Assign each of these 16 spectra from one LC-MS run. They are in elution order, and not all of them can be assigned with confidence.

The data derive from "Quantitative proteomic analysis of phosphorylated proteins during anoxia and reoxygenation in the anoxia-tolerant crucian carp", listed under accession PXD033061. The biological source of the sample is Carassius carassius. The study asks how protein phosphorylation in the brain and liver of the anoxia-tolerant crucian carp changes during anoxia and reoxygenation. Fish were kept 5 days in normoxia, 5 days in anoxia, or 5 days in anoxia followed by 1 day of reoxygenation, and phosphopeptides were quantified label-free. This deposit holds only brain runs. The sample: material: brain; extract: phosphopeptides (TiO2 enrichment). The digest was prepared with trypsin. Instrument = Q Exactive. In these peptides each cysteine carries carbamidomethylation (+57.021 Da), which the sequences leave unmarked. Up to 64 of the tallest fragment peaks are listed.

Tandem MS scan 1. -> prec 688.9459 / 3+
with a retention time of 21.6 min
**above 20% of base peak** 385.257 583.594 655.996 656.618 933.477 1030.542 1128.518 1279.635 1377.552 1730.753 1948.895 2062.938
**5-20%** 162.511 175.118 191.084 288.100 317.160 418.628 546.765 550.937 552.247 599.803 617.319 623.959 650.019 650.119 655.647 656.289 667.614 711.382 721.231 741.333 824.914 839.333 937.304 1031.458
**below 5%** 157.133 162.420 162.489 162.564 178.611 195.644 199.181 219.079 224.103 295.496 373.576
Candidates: {"M(ox)AS(ph)PTHSEPPSASHS(ph)PLR": "90%"}
PTMs: oxidation on M1, phosphorylation on S3 and phosphorylation on S15
Explained peaks:
y1	175.118
a2	191.084
b2	219.079
b3-H3PO4	288.100
y3	385.257
y4	552.247
p-H3PO4+++	656.289
p-CH4SO+++	667.614
b6	721.231
y13++	741.333
b8-H3PO4	839.333
y9-H3PO4	933.477
b8	937.304
y10-H3PO4	1030.542
y9	1031.458
y10	1128.518

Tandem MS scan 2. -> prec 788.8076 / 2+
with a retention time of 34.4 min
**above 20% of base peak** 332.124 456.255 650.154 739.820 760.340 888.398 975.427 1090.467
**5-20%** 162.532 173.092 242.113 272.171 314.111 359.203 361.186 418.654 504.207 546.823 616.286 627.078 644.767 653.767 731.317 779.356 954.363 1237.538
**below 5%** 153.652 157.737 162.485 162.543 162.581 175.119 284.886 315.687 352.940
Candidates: {"TAS(ph)FDSQGSCPSPR": "90%", "T(ph)ASFDSQGSCPSPR": "10%"}
PTMs: phosphorylation on S3
Explained peaks (first sequence):
b2	173.092
y1	175.119
b3-H3PO4	242.113
y2	272.171
y3	359.203
y4	456.255
b5-H3PO4	504.207
y5	616.286
p-H3PO4++	739.820
y7	760.340
y8	888.398
y9	975.427
y10	1090.467

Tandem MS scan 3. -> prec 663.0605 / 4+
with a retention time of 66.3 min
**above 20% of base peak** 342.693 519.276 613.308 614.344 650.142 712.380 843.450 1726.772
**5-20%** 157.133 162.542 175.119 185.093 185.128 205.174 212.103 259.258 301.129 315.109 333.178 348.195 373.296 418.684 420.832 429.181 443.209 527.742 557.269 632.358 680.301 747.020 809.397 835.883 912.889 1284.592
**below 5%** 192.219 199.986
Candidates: {"ALYHQVIGPCKPCS(ph)DPNLSVADK": "90%"}
PTMs: phosphorylation on S14
Explained peaks:
a2	157.133
b2	185.128
internal PN	212.103
internal YH	301.129
y3	333.178
b3	348.195
internal GPCK	443.209
y5	519.276
b5	613.308
y6-H2O	614.344
y6	632.358
b6	712.380
y8	843.450
y16++	912.889
y12-H3PO4	1284.592
y16-H3PO4	1726.772

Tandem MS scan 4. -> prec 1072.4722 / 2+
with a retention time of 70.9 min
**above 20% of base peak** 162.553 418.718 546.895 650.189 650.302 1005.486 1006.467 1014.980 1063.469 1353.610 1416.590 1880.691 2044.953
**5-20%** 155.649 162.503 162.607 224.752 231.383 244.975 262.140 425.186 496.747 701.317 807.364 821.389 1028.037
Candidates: {"EYLHSAGTIS(ph)PTSSLEEDK": "45%", "EYLHSAGT(ph)ISPTSSLEEDK": "10%"}
Explained peaks (first sequence):
y2	262.140
b6	701.317
y7	807.364
y9	1005.486
p-H2O++	1063.469

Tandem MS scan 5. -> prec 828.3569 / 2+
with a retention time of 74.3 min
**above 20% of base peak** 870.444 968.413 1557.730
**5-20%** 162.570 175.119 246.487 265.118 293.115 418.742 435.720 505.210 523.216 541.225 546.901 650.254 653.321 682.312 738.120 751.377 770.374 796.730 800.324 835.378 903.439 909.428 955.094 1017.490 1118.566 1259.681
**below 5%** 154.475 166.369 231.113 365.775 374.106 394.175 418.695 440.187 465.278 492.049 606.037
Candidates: {"EYFTFPASKS(ph)QDR": "55%", "EYFTFPAS(ph)KSQDR": "40%"}
Explained peaks (first sequence):
y1	175.119
a2	265.118
b2	293.115
y8-H3PO4++	435.720
b3	440.187
b4-H2O	523.216
b4	541.225
y11++	682.312
y6	800.324
y8-H3PO4	870.444
y8	968.413
y10-H3PO4	1118.566

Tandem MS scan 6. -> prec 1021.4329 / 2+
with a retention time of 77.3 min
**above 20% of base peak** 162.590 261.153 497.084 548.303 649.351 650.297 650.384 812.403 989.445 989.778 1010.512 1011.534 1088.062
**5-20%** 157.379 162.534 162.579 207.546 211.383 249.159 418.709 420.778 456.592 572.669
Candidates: {"YLQEDTS(ph)DPTYTSSLGGK": "50%", "YLQEDT(ph)SDPTYTSSLGGK": "30%", "Y(ph)LQEDTSDPTYTSSLGGK": "5%"}
Explained peaks (first sequence):
a2	249.159
y3	261.153
y6	548.303
y7	649.351
y8	812.403
y10	1010.512

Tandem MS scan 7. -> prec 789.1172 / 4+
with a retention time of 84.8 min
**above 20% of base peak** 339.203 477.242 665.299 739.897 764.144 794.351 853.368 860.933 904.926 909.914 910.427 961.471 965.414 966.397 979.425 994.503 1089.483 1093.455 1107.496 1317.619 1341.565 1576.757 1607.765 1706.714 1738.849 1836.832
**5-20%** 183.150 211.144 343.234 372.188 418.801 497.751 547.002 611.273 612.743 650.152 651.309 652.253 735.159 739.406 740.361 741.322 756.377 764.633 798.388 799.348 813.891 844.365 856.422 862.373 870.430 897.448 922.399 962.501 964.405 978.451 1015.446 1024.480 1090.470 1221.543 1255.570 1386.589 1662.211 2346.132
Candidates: {"KMS(ph)FEGAEGRPAPPTSLPLQGQEGMSSQR": "90%"}
PTMs: phosphorylation on S3
Explained peaks:
internal LP-CO	183.150
internal LP	211.144
internal PLQ	339.203
y4	477.242
y6	665.299
p-H3PO4++++	764.633
y7	794.351
b16-H2O++	853.368
b16++	862.373
b17-H2O++	909.914
y8	922.399
y9	979.425
y10-H2O	1089.483
y10-NH3	1090.470
y10	1107.496
y12	1317.619
b12	1341.565
b16-NH3	1706.714
b17-H3PO4	1738.849
b17	1836.832

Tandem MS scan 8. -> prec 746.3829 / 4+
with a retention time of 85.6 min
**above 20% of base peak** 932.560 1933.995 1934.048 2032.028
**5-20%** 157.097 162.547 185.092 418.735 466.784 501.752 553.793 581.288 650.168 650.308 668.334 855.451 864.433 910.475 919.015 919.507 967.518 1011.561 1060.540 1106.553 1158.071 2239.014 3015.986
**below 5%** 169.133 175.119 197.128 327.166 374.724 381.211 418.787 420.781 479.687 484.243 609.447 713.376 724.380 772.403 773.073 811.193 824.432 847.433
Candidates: {"SPPVAESPVSPPEGPPTTRS(ph)PPTHLLVR": "70%", "SPPVAESPVSPPEGPPTT(ph)RSPPTHLLVR": "10%", "SPPVAESPVSPPEGPPT(ph)TRSPPTHLLVR": "10%"}
Explained peaks (first sequence):
a2	157.097
internal PV-CO	169.133
y1	175.119
b2	185.092
internal PV	197.128
b4	381.211
y8++	466.784
b6	581.288
b7-H2O	650.308
b7	668.334
y21+++	772.403
b9	864.433
y16-H2O++	910.475
y17-H3PO4++	919.015
y8	932.560
y18-H3PO4++	967.518
y18-H3PO4	1934.048
y18	2032.028

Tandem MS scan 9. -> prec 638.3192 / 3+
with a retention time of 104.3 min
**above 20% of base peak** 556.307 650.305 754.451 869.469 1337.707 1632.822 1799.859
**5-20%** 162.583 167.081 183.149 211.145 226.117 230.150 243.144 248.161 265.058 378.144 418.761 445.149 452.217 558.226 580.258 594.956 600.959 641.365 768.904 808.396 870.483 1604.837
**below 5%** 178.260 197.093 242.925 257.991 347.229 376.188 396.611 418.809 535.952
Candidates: {"LPS(ph)PTPENKDLFFVTK": "85%", "LPSPT(ph)PENKDLFFVTK": "15%"}
PTMs: phosphorylation on S3
Explained peaks (first sequence):
a2	183.149
b2	211.145
y2-H2O	230.150
internal NK	243.144
y2	248.161
internal PS(ph)	265.058
y3	347.229
internal DLF	376.188
b3	378.144
y9++	556.307
b5-H2O	558.226
b10++	580.258
y5	641.365
y6	754.451
y7	869.469
y11	1337.707
y14-H3PO4	1604.837
y15	1799.859

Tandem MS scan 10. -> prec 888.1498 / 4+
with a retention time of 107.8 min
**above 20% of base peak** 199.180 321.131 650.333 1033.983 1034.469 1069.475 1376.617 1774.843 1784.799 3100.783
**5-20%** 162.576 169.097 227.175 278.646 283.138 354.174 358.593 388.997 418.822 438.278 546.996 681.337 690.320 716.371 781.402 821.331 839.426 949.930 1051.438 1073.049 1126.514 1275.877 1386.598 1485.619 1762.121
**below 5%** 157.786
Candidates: {"LLSQTNTS(ph)PTSTTAPANPMAVEMESEGLGHGQGR": "30%", "LLS(ph)QTNTSPTSTTAPANPMAVEMESEGLGHGQGR": "10%", "LLSQTNTSPTS(ph)TTAPANPMAVEMESEGLGHGQGR": "5%"}
Explained peaks (first sequence):
a2	199.180
b2	227.175
internal PAN	283.138
internal APAN	354.174
y8	781.402
y18++	949.930
y20++	1033.983
y21++	1069.475
y11	1126.514
y13	1386.598
y17	1784.799

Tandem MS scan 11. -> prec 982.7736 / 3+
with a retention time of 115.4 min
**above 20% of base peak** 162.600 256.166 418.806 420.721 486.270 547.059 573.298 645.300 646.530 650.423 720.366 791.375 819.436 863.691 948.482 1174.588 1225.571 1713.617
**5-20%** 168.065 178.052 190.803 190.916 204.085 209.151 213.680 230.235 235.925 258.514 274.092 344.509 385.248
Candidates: {"AALANEDCPHIDQAVS(ph)PEEVFSPVDR": "90%"}
PTMs: phosphorylation on S16
Explained peaks:
b3	256.166
y4	486.270
y5	573.298
y6	720.366
y7	819.436
y8	948.482
y10	1174.588

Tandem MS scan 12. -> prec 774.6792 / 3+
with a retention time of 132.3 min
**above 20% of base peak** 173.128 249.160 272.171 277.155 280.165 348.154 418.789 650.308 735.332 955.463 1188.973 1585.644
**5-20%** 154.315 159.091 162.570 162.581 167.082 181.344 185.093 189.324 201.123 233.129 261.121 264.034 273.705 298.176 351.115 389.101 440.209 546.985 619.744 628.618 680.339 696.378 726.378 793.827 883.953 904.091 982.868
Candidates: {"YIYPSLPYSPIT(ph)S(ph)PHSSPR": "35%", "YIYPSLPYSPITS(ph)PHSS(ph)PR": "30%", "YIYPSLPYS(ph)PITS(ph)PHSSPR": "10%"}
Explained peaks (first sequence):
a2	249.160
y2	272.171
b2	277.155
internal YPS	348.154
b3	440.209
y10++	619.744
y6	680.339
y13	1585.644

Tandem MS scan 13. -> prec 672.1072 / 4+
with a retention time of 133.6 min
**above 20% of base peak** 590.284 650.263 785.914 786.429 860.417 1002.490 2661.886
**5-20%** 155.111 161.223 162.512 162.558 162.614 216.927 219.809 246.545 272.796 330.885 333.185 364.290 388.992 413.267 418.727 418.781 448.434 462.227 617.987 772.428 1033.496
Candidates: {"KGDLTDTEKELLQVIAAGNVQEASR": "90%"}
PTMs: none
Explained peaks:
y3	333.185
y4	462.227
y5	590.284
b14++	785.914
y8	860.417
y10	1002.490

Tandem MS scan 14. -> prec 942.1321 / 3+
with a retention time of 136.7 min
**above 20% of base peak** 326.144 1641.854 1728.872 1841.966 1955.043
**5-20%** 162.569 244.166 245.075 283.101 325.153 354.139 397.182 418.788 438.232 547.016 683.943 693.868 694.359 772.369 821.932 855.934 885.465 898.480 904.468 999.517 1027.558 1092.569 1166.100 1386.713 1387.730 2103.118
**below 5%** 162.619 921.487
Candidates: {"AS(ph)GQAFEVILSPSAPDAKGEFPLSTPK": "90%"}
PTMs: phosphorylation on S2
Explained peaks:
y2	244.166
b4-H3PO4	326.144
b5-H3PO4	397.182
y13++	693.868
b8-H3PO4	772.369
y17-H2O++	855.934
y18++	921.487
y20++	1027.558
y13	1386.713
y16	1641.854
y17	1728.872
y18	1841.966
y19	1955.043

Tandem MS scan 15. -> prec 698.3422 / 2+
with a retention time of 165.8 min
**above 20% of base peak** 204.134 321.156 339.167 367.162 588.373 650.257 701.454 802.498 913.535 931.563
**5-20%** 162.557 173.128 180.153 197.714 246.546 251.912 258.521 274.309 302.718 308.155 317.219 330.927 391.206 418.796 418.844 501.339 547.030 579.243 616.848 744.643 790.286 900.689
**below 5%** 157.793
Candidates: {"(pyro)-QS(ph)SVETLSALIGK": "55%", "(pyro)-QSS(ph)VETLSALIGK": "45%"}
Explained peaks (first sequence):
y2	204.134
y3	317.219
b4-H3PO4	367.162
y5	501.339
y6	588.373
y7	701.454
y8	802.498
y9-H2O	913.535

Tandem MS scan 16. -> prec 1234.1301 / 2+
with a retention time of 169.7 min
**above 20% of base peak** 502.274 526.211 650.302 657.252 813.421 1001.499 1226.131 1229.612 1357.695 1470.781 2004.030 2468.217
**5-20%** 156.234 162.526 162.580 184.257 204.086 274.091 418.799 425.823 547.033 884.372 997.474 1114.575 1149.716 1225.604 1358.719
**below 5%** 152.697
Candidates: {"(pyro)-QALDDMLNILKDISTPVDVNNR": "90%"}
PTMs: cyclisation to pyroglutamate on the N-terminus
Explained peaks:
y4	502.274
b5	526.211
b6	657.252
y7	813.421
b8	884.372
b9	997.474
y9	1001.499
y10	1114.575
p-NH3++	1225.604
y11	1229.612
y12	1357.695
y13	1470.781